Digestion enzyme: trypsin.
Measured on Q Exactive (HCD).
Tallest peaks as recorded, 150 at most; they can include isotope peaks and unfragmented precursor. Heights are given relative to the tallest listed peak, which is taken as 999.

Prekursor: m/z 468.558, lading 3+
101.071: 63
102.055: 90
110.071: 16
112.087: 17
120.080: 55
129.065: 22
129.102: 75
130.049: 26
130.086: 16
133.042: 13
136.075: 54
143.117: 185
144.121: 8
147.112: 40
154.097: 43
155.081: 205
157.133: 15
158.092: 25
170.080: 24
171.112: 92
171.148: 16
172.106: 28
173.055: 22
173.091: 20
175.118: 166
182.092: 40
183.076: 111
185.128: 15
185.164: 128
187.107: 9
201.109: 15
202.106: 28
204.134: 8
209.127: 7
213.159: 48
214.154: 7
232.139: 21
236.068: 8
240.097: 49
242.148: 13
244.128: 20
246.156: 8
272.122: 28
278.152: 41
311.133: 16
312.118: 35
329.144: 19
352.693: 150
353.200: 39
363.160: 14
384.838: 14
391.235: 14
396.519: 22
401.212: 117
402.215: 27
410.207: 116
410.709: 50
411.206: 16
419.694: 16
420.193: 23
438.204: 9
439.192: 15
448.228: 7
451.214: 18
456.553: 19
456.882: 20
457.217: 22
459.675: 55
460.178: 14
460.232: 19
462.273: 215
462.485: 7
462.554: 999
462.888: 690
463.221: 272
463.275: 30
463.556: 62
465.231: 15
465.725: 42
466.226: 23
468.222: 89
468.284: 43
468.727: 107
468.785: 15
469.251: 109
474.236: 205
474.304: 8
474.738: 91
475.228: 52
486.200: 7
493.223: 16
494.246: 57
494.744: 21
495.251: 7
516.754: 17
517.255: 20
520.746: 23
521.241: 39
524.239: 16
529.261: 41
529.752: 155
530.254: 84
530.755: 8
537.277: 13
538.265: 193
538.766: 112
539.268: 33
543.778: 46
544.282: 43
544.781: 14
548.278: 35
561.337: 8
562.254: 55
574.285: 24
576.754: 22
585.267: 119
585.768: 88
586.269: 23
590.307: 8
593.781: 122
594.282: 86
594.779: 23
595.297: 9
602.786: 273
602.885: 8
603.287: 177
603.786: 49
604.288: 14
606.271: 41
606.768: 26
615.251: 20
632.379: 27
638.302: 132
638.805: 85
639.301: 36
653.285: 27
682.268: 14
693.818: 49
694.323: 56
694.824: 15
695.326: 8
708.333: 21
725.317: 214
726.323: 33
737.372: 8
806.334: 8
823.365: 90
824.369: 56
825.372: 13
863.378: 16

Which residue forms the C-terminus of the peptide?
The residue is arginine (R).

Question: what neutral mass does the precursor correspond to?
1402.652 Da, calculated as (m/z − 1.00728) × 3.

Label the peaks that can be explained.
- 101.07: a1
- 102.06: E immonium
- 112.09: R-NH3 immonium
- 120.08: F immonium
- 158.09: y1-NH3
- 172.11: a2
- 175.12: y1
- 182.09: b2-H2O
- 183.08: b2-NH3
- 201.11: y3 2+
- 311.13: b3-H2O
- 312.12: b3-NH3
- 329.14: b3
- 352.69: y5 2+
- 401.21: y3
- 402.22: y3 iso1
- 410.21: y6 2+
- 410.71: y6 2+ iso1
- 411.21: y6 2+ iso2
- 419.69: b7-H2O 2+
- 439.19: b4-H2O
- 462.55: p-H2O 3+
- 462.89: p-H2O 3+ iso1
- 463.22: p-H2O 3+ iso2
- 463.56: p-H2O 3+ iso3
- 465.23: y7-H2O 2+
- 465.73: y7-NH3 2+
- 466.23: y7-NH3 2+ iso1
- 474.24: y7 2+
- 474.74: y7 2+ iso1
- 493.22: b8-H2O 2+
- 529.26: y8-H2O 2+
- 529.75: y8-NH3 2+
- 530.25: y8-NH3 2+ iso1
- 530.76: y8-NH3 2+ iso2
- 538.27: y8 2+
- 538.77: y8 2+ iso1
- 539.27: y8 2+ iso2
- 548.28: y4
- 593.78: y9-H2O 2+
- 594.28: y9-H2O 2+ iso1
- 594.78: y9-H2O 2+ iso2
- 602.79: y9 2+
- 603.29: y9 2+ iso1
- 603.79: y9 2+ iso2
- 604.29: y9 2+ iso3
- 606.27: b10-H2O 2+
- 606.77: b10-H2O 2+ iso1
- 638.30: y10 2+
- 638.81: y10 2+ iso1
- 639.30: y10 2+ iso2

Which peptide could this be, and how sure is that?
QAEQQDRFPER
Estimated probability: 99%

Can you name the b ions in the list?
b3.

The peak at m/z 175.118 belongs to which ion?
What appears at m/z 175.118 is y1, namely the last residue (R), charge 1+.

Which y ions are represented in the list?
y1, y3, y4, y5, y6, y7, y8, y9 and y10.